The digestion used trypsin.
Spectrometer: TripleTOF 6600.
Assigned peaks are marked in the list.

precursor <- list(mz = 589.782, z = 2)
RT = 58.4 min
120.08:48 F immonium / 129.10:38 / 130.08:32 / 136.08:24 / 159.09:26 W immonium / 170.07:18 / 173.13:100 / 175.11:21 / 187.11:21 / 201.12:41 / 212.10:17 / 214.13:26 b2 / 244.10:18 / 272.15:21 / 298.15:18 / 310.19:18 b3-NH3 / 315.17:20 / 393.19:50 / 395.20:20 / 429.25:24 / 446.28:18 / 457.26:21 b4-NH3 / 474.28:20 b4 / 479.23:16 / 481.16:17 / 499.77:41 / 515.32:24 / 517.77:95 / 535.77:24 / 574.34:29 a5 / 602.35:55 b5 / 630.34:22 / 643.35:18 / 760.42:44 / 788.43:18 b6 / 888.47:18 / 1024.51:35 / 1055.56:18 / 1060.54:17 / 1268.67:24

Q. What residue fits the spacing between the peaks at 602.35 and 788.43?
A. For a gap of 186.08, the match is tryptophan (W), with residue mass 186.08.

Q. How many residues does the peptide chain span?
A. 9 residues long.

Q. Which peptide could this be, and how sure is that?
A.
1. GRLFQWQED, 95%